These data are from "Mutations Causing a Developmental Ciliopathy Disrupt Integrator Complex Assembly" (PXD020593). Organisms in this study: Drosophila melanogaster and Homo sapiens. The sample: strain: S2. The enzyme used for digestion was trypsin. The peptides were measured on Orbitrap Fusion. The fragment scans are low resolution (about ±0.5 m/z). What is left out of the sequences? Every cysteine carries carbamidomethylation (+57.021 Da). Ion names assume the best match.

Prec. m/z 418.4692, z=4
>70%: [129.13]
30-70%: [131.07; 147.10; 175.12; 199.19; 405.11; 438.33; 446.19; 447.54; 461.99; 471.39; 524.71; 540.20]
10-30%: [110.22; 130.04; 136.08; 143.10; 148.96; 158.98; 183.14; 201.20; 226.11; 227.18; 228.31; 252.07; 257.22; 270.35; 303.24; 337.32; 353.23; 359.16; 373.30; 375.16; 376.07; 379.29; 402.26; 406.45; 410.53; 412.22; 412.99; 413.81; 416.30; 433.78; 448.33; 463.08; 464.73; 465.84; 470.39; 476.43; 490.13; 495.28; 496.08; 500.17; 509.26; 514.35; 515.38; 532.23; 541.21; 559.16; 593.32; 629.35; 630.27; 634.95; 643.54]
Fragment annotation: 175.12 (y1), 540.20 (y4), 593.32 (y10^2+), 447.54 (b9^2+), 199.19 (a2), 110.22 (immonium H)
Likeliest peptide: IISATGVHNHTPHMR
How sure: 99%
Mods: none | Elemental formula: C71H115N25O20S | Monoisotopic mass: 1669.8471 Da | Cleavages seen: 4 of 14 | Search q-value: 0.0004